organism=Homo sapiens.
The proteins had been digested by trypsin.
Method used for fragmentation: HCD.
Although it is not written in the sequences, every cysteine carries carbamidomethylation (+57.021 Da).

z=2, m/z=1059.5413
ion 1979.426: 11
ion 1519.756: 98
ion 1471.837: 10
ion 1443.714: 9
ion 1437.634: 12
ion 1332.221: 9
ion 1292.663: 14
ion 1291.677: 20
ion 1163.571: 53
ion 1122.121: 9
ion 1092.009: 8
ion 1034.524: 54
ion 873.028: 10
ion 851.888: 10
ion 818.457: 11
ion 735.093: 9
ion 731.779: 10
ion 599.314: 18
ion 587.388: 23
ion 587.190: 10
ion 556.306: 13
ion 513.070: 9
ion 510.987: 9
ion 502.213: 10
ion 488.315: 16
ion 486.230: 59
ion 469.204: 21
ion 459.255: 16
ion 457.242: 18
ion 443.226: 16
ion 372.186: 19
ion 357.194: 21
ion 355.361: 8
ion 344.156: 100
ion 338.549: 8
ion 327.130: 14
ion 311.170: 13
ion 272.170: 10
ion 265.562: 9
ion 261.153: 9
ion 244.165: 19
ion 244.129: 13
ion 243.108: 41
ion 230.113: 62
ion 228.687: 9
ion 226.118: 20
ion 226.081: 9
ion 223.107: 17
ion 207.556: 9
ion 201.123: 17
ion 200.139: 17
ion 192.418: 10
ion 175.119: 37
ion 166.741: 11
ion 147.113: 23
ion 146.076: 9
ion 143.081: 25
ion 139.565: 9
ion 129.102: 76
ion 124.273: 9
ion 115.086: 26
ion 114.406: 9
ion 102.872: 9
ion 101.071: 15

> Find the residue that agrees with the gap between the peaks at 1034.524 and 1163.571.
Gap of 129.047 observed, consistent with residue mass 129.043 for glutamate (E).

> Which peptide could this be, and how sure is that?
[+43.0058]-VTQNLPMKEGCTEVSLLR
Probability: 99%

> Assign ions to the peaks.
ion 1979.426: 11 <?>
ion 1519.756: 98 <y13>
ion 1471.837: 10 <?>
ion 1443.714: 9 <?>
ion 1437.634: 12 <?>
ion 1332.221: 9 <?>
ion 1292.663: 14 <?>
ion 1291.677: 20 <?>
ion 1163.571: 53 <y10>
ion 1122.121: 9 <?>
ion 1092.009: 8 <?>
ion 1034.524: 54 <y9>
ion 873.028: 10 <?>
ion 851.888: 10 <?>
ion 818.457: 11 <?>
ion 735.093: 9 <?>
ion 731.779: 10 <?>
ion 599.314: 18 <b5>
ion 587.388: 23 <y5>
ion 587.190: 10 <?>
ion 556.306: 13 <?>
ion 513.070: 9 <?>
ion 510.987: 9 <?>
ion 502.213: 10 <?>
ion 488.315: 16 <y4>
ion 486.230: 59 <b4>
ion 469.204: 21 <b4-NH3>
ion 459.255: 16 <?>
ion 457.242: 18 <int(TQNL)>
ion 443.226: 16 <?>
ion 372.186: 19 <b3>
ion 357.194: 21 <int(PMK)>
ion 355.361: 8 <?>
ion 344.156: 100 <int(TQN)>
ion 338.549: 8 <?>
ion 327.130: 14 <?>
ion 311.170: 13 <?>
ion 272.170: 10 <?>
ion 265.562: 9 <?>
ion 261.153: 9 <?>
ion 244.165: 19 <?>
ion 244.129: 13 <b2>
ion 243.108: 41 <?>
ion 230.113: 62 <?>
ion 228.687: 9 <?>
ion 226.118: 20 <b2-H2O>
ion 226.081: 9 <?>
ion 223.107: 17 <?>
ion 207.556: 9 <?>
ion 201.123: 17 <?>
ion 200.139: 17 <?>
ion 192.418: 10 <?>
ion 175.119: 37 <y1>
ion 166.741: 11 <?>
ion 147.113: 23 <?>
ion 146.076: 9 <?>
ion 143.081: 25 <b1>
ion 139.565: 9 <?>
ion 129.102: 76 <?>
ion 124.273: 9 <?>
ion 115.086: 26 <a1>
ion 114.406: 9 <?>
ion 102.872: 9 <?>
ion 101.071: 15 <imm Q>

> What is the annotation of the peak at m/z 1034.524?
Ion: y9. m/z: 1034.524. Corresponds to the last 9 residues (GCTEVSLLR), charge 1+.

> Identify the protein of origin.
Heterogeneous nuclear ribonucleoprotein U-like protein 2 (HNRNPUL2, Q1KMD3), residues 298 to 315.

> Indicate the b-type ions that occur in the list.
b1, b2, b3, b4 and b5.

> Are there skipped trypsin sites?
Missed cleavages: 1; C-terminal to K8.